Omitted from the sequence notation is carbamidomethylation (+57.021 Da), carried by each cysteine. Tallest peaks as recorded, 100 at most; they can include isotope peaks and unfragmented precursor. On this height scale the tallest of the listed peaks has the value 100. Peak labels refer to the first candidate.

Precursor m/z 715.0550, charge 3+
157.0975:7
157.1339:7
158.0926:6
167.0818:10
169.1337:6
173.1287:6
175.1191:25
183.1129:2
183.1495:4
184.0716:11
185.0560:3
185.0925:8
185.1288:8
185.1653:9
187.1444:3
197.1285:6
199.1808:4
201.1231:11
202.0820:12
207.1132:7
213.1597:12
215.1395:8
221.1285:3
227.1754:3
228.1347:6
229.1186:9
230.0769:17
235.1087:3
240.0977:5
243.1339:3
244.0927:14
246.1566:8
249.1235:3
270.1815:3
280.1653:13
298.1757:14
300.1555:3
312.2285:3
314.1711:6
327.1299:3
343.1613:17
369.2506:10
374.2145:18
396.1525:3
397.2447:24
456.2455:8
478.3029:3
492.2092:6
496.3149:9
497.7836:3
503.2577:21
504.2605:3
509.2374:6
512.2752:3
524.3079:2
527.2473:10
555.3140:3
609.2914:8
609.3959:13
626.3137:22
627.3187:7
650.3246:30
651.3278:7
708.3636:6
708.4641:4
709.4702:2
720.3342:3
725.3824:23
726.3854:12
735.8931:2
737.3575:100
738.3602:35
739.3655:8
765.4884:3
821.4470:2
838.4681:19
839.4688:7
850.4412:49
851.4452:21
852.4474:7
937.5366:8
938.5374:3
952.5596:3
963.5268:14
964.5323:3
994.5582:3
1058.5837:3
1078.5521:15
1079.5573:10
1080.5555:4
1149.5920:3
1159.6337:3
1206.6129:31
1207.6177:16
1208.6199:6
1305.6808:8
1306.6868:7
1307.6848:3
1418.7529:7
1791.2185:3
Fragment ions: 157.10 -> int. VG | 158.09 -> y(1)-NH3 | 167.08 -> int. PS-H2O | 173.13 -> int. SL-CO | 175.12 -> y(1) | 183.11 -> int. SL-H2O | 185.09 -> int. PS | 185.17 -> int. LV-CO | 199.18 -> int. LL-CO | 201.12 -> int. SL | 202.08 -> a(2) | 207.11 -> int. SF-CO | 213.16 -> int. LV | 227.18 -> int. LL | 228.13 -> int. VGA | 229.12 -> int. DL | 230.08 -> b(2) | 235.11 -> int. SF | 244.09 -> int. GAD | 246.16 -> y(2) | 270.18 -> int. LVG | 280.17 -> int. PSL-H2O | 298.18 -> int. PSL | 300.16 -> int. ADL | 312.23 -> int. LVV | 327.13 -> b(3) | 343.16 -> int. VGAD | 369.25 -> int. VLVG | 374.21 -> y(3) | 396.15 -> b(4)-H2O | 397.24 -> int. PSLV | 492.21 -> int. SFEQ | 496.31 -> int. PSLVV | 503.26 -> y(4) | 504.26 -> y(4) isotope | 509.24 -> b(5)-H2O | 527.25 -> b(5) | 609.29 -> b(6)-NH3 | 609.40 -> int. PSLVVL | 626.31 -> b(6) | 627.32 -> b(6) isotope | 650.32 -> y(5) | 651.33 -> y(5) isotope | 708.36 -> b(7)-NH3 | 720.33 -> y(6)-NH3 | 725.38 -> b(7) | 726.39 -> b(7) isotope | 737.36 -> y(6) | 738.36 -> y(6) isotope | 739.37 -> y(6) 2nd isotope | 821.45 -> b(8)-NH3 | 838.47 -> b(8) | 839.47 -> b(8) isotope | 850.44 -> y(7) | 851.45 -> y(7) isotope | 852.45 -> y(7) 2nd isotope | 937.54 -> b(9) | 938.54 -> b(9) isotope | 963.53 -> y(8) | 964.53 -> y(8) isotope | 994.56 -> b(10) | 1078.55 -> y(9) | 1079.56 -> y(9) isotope | 1080.56 -> y(9) 2nd isotope | 1149.59 -> y(10) | 1206.61 -> y(11) | 1207.62 -> y(11) isotope | 1208.62 -> y(11) 2nd isotope | 1305.68 -> y(12) | 1306.69 -> y(12) isotope | 1307.68 -> y(12) 2nd isotope | 1418.75 -> y(13)
Plausible peptides:
- NDPSLVVLVGADLLSFEQAR, 99%
Chemical formula: C95H155N25O31 | Error: +5.2 ppm | Share of listed intensity explained: 88% | Backbone bonds with an ion: 17 of 19 | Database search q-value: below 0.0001 | Source protein: Major capsid protein (VSAL_I1028, B6EIR9) | Organism: Aliivibrio salmonicida | Observed mass: 2142.143 Da

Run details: The sample originates from Aliivibrio salmonicida LFI1238. The proteins had been digested by trypsin. Which instrument and fragmentation? Q Exactive and HCD.